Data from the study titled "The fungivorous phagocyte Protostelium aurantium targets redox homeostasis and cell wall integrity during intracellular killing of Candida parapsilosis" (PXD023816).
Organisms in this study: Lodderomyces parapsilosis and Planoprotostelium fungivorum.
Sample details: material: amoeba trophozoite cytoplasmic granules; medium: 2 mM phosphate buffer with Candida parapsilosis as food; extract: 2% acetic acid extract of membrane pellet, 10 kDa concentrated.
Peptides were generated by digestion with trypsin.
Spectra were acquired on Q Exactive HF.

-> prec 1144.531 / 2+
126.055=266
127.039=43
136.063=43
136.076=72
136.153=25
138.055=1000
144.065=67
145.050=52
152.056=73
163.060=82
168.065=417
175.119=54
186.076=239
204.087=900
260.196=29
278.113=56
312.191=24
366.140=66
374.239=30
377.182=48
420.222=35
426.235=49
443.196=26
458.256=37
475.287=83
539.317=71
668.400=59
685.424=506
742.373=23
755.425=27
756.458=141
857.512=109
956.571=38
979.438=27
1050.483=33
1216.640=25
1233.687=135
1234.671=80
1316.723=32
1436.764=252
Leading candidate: YN(HexNAc2Hex4)VTAPITNLK
Estimated probability: 90%
Monoisotopic mass: 2287.0465 Da
Share of listed intensity explained: 83%
Bonds covered: 7 of 10
From protein: Peptidase S53 domain-containing protein (PROFUN_00982, A0A2P6N4C6)
Position in protein: 215-225
Organism: Planoprotostelium fungivorum
Neutral mass: 2287.047 Da
Order not shown by the fragments: Y1-N2, P6-I7, L10-K11
Ion assignments: y2 260.20, y3 374.24, y4 475.29, y6 685.42, y7 756.46, y8 857.51, y9 956.57, b2 278.11, b3 377.18, y4-17 458.26, y6-17 668.40, b7-17 742.37, oxonium HexNAc fragment 138.06, oxonium HexNAc fragment 144.07, oxonium HexNAc-2H2O 168.07, oxonium HexNAc-H2O 186.08, oxonium HexNAc 204.09, oxonium HexHexNAc 366.14, Y0 1233.69, Y1 1436.76, int PIT 312.19, int PITN 426.24, int PITNL 539.32, imm. Y 136.08